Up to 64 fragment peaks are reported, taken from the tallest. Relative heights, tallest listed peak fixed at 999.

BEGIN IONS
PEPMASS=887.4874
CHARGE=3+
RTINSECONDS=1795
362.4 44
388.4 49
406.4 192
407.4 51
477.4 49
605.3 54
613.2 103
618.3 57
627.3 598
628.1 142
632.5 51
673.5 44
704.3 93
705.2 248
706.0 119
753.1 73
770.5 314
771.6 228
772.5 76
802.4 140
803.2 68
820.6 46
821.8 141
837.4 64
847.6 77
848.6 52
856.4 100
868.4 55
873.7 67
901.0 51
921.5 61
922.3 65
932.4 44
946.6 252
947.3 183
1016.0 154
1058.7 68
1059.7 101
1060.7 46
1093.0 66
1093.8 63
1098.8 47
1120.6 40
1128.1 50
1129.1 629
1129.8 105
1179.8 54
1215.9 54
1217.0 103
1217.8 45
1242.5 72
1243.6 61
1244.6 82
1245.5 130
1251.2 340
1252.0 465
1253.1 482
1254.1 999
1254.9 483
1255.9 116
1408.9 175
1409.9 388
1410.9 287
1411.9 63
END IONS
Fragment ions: 406.4: b1, 407.4: b1 iso1, 477.4: y4, 627.3: b6^2, 632.5: b3, 673.5: y6, 704.3: b8^2, 705.2: y13^2, 770.5: y7, 802.4: b10^2, 820.6: b5, 1058.7: y9, 1093.0: b15^2, 1253.1: b6, 1408.9: y13
ID: [TMTpro]-TPESTK[TMTpro]PGPVC[Carbamidomethyl]QPPVSQSR
Estimated confidence: 0.99
Elemental formula: C102[13C]14H192N28[15N]4O36S
Monoisotopic mass: 2659.4249 Da
Error: +5.8 ppm
Share of listed intensity explained: 27%
Backbone bonds with an ion: 9 of 18
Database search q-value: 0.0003
Measured neutral mass: 2659.440 Da

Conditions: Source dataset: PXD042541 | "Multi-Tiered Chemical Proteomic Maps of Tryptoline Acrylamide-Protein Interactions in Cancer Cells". Taxonomy: Homo sapiens. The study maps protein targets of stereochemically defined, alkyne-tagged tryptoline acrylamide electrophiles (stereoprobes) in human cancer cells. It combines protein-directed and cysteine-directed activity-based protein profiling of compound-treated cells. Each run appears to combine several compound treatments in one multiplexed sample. Conditions of this sample: strain: Ramos; material: cells. Cleavage enzyme: trypsin. Precursor fragmentation: CID. Expect fragment mass errors of up to 0.5 m/z.